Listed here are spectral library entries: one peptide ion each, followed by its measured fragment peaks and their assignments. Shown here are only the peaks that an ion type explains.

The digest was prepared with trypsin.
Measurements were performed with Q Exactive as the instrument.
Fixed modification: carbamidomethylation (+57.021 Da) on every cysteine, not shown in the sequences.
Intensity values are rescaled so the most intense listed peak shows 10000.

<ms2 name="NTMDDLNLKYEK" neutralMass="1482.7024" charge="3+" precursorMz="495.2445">
<mz>101.108 102.056 104.054 129.103 130.087 136.076 147.114 188.104 198.088 199.072 216.099 258.146 276.156 343.161 344.146 362.102 397.729 421.211 439.221 458.189 549.307 559.185 560.166 567.316 680.399 777.418 794.443 907.521 1022.554 1137.577</mz>
<int>403 669 3008 10000 3274 2374 3472 2100 504 382 1089 1678 691 520 511 931 218 291 2695 824 281 219 233 2067 1142 275 2008 375 254 1749</int>
<ann>"immonium K" "immonium E" "immonium M" "y(1)-H2O" "y(1)-NH3" "immonium Y" "y(1)" "a(2)" "b(2)-H2O" "b(2)-NH3" "b(2)" "y(2)-H2O" "y(2)" "int DLN" "int DDL" "int MDD" "y(6)++" "y(3)-H2O" "y(3)" "int DDLN" "y(4)-H2O" "b(5)-H2O" "b(5)-NH3" "y(4)" "y(5)" "y(6)-NH3" "y(6)" "y(7)" "y(8)" "y(9)"</ann>
</ms2>
P(correct): 99%

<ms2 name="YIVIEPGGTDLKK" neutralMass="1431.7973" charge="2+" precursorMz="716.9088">
<mz>102.056 127.086 129.103 130.087 136.076 147.113 155.082 185.165 213.160 215.139 243.134 249.161 275.205 277.155 313.150 376.225 388.294 428.180 541.262 661.385 815.465 944.502 1057.574 1156.639</mz>
<int>378 369 5161 2930 10000 2418 764 1948 1569 215 274 9829 420 7905 439 2146 898 2051 522 333 7686 901 731 971</int>
<ann>"immonium E" "int PG-CO" "y(1)-H2O" "y(1)-NH3" "immonium Y" "y(1)" "int PG" "int IV-CO" "int IV" "int IE-CO" "int IE" "a(2)" "y(2)" "b(2)" "int PGGT" "b(3)" "y(3)" "int PGGTD" "int PGGTDL" "y(6)" "y(8)" "y(9)" "y(10)" "y(11)"</ann>
</ms2>
P(correct): 99%

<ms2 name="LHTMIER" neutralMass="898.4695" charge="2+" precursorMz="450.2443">
<mz>102.056 110.072 112.087 157.109 175.119 205.101 215.139 217.137 223.156 233.096 239.114 243.134 245.132 251.150 287.135 304.162 334.187 346.181 352.199 400.220 417.246 548.287 631.324 649.336 768.381 786.388</mz>
<int>284 10000 320 126 3945 486 164 301 1625 1025 895 365 141 4768 881 287 120 170 208 468 597 2109 509 6387 3215 1107</int>
<ann>"immonium E" "immonium H" "immonium R-NH3" "y(1)-H2O" "y(1)" "int TM-CO" "int IE-CO" "int MI-CO" "a(2)" "int TM" "int HT" "int IE" "int MI" "b(2)" "y(2)-NH3" "y(2)" "b(3)-H2O" "int TMI" "b(3)" "y(3)-NH3" "y(3)" "y(4)" "y(5)-H2O" "y(5)" "y(6)-H2O" "y(6)"</ann>
</ms2>
P(correct): 99%

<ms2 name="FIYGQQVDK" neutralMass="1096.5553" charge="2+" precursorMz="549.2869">
<mz>101.072 120.081 129.103 130.087 136.076 147.113 186.088 200.141 221.093 228.135 233.166 257.125 261.159 262.140 314.146 343.160 349.152 361.210 413.217 471.261 472.244 477.212 489.267 600.300 617.327 674.351 837.412</mz>
<int>1167 10000 1249 974 4587 1281 631 309 281 303 5249 370 515 796 805 235 1058 505 329 130 290 880 489 270 100 1071 2181</int>
<ann>"immonium Q" "immonium F" "y(1)-H2O" "y(1)-NH3" "immonium Y" "y(1)" "int GQ" "int QV-CO" "int YG" "int QV" "a(2)" "int QQ" "b(2)" "y(2)" "int GQQ" "int QVD" "int YGQ" "y(3)" "int GQQV" "y(4)-H2O" "y(4)-NH3" "int YGQQ" "y(4)" "y(5)-NH3" "y(5)" "y(6)" "y(7)"</ann>
</ms2>
P(correct): 99%

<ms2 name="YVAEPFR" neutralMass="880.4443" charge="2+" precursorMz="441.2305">
<mz>102.054 112.087 120.081 136.076 143.118 158.093 171.113 173.093 175.119 201.087 235.144 245.129 263.139 305.161 322.187 401.231 402.214 419.241 530.271 548.281 619.320 718.389</mz>
<int>173 130 675 10000 170 309 121 167 1421 206 4136 494 620 534 166 112 2156 3306 238 436 5361 1150</int>
<ann>"immonium E" "immonium R-NH3" "immonium F" "immonium Y" "int VA-CO" "y(1)-NH3" "int VA" "int AE-CO" "y(1)" "int AE" "a(2)" "b(2)-H2O" "b(2)" "y(2)-NH3" "y(2)" "y(3)-H2O" "y(3)-NH3" "y(3)" "y(4)-H2O" "y(4)" "y(5)" "y(6)"</ann>
</ms2>
P(correct): 99%